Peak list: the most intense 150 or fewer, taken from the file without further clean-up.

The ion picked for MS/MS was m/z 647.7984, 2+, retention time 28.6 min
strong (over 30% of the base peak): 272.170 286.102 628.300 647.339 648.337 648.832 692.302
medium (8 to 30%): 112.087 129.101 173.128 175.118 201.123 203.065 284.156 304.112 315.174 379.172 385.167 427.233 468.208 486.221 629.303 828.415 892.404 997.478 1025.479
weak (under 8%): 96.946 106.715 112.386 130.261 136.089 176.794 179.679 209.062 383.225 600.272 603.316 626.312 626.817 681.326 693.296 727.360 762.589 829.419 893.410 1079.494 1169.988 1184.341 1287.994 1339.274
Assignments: 175.118 y1 +R, 379.172 y3 +GM[Oxidation], 692.302 y6 +PTD, 892.404 y8 +TV, 203.065 b2 +SD, 304.112 b3 +T, 315.174 y3-CH4SO, 628.300 y6-CH4SO, 828.415 y8-CH4SO, 286.102 b3-H2O, 385.167 b4-H2O, 486.221 b5-H2O, 112.087 R-NH3 immonium, 629.303 y6-CH4SO+i, 829.419 y8-CH4SO+i, 893.410 y8+i
Rank 1: SDTVTVPTDGM[Oxidation]R (almost certain, 99%)
PTMs: oxidation on M11
Formula: C51H87N15O22S
Theoretical neutral mass: 1293.5871 Da
Bonds covered: 6 of 11
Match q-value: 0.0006
Source protein: L-allo-threonine aldolase (ltaA, A0A0K2GAZ3)
Protein positions: 6-17
Protein's organism: Nitrospira moscoviensis
Measured neutral mass: 1293.582 Da

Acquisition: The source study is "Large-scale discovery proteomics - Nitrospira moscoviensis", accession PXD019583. The sample was prepared from Nitrospira moscoviensis. The sample: run type: fraction series; strain: M-1; genome: NZ_CP011801.1; material: cells; medium: NOB mineral salts medium with nitrite; setting: membrane bioreactor, steady state; extract: soluble protein fraction, high pH reversed-phase fractionated; fraction: high pH fraction 2. Digest: trypsin. The spectra were recorded on Q Exactive.